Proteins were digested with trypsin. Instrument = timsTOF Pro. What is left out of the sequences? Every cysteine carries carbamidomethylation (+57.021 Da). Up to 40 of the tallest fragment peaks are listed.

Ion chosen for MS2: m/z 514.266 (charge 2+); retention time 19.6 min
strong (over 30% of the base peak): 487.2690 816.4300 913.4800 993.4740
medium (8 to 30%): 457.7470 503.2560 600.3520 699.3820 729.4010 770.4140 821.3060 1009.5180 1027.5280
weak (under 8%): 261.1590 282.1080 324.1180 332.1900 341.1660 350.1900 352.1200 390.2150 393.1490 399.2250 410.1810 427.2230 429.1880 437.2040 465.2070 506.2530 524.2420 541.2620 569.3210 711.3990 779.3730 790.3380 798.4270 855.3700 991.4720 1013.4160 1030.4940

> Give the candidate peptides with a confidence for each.
#1 NPSEIPWGK [99%]

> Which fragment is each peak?
| m/z | ion |
|---|---|
| 390.2150 | y3 +WGK |
| 487.2690 | y4 +P |
| 600.3520 | y5 +I |
| 729.4010 | y6 +E |
| 816.4300 | y7 +S |
| 913.4800 | y8 +P |
| 541.2620 | b5 |
| 798.4270 | y7-H2O |
| 282.1080 | b3-NH3 |
| 524.2420 | b5-NH3 |
| 1027.5280 | prec |
| 427.2230 | int. PSEI |

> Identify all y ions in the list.
y3, y4, y5, y6, y7 and y8.

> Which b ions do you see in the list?
b5.